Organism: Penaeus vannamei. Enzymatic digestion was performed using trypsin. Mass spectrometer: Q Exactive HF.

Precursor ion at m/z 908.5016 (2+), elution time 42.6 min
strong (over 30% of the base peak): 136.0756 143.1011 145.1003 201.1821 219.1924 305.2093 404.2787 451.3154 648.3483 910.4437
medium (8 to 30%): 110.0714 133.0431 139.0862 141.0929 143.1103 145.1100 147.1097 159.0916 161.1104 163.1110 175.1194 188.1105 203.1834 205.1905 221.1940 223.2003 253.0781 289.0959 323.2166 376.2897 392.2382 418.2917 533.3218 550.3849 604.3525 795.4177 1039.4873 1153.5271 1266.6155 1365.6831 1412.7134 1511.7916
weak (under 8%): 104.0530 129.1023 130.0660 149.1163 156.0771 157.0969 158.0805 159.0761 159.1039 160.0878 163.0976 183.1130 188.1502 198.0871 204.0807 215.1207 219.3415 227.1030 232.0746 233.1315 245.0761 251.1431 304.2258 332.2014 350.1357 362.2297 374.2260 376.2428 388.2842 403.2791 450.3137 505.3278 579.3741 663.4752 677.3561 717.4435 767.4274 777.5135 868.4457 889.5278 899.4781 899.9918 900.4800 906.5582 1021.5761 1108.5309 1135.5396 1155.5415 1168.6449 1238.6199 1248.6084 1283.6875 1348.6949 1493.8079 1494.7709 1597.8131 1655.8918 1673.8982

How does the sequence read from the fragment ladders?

Precursor m/z = 908.5016, charge = 2+, neutral mass = 1814.989 Da.

y series, C-terminal residue first, counted from water plus a proton (19.018):
y1 451.3154: +432.2976 = K(+304.21)
y2 550.3849: +99.0695 = V
y3 663.4752: +113.0903 = L/I
y4 777.5135: +114.0383 = N
y5 906.5582: +129.0447 = E
y6 1021.5761: +115.0179 = D
y7 1168.6449: +147.0688 = F
y8 1283.6875: +115.0426 = D
y9 1412.7134: +129.0259 = E
Step from the last y ion to MH+: 403.28 = V with the terminal +304.21

From a start of one proton (1.007), the b ions read from the N-terminal end:
b1 404.2787: +403.2714 = V with the terminal +304.21
b2 533.3218: +129.0431 = E
b3 648.3483: +115.0265 = D
b4 795.4177: +147.0694 = F
b5 910.4437: +115.0260 = D
b6 1039.4873: +129.0436 = E
b7 1153.5271: +114.0398 = N
b8 1266.6155: +113.0884 = L/I
b9 1365.6831: +99.0676 = V
Beyond the last b ion, up to the whole peptide (MH+, less water): 432.30 = K(+304.21)

Spectrum assigned to [+304.2054]-VEDFDENLVK[+304.2054] (calc. 1814.988 Da). These steps cannot tell L from I.

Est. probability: 99%
Fragment assignments: intact tag 305.2093; a(1) 376.2897; b(1) 404.2787; y(1) 451.3154; a(2) 505.3278; b(2) 533.3218; y(2) 550.3849; b(3) 648.3483; y(3) 663.4752; a(4) 767.4274; y(4) 777.5135; b(4) 795.4177; y(5)-NH3 889.5278; precursor-H2O++ 899.4781; precursor-NH3++ 899.9918; y(5) 906.5582; b(5) 910.4437; y(6) 1021.5761; b(6) 1039.4873; b(7) 1153.5271; y(7) 1168.6449; a(8) 1238.6199; b(8)-H2O 1248.6084; b(8) 1266.6155; y(8) 1283.6875; b(9) 1365.6831; y(9) 1412.7134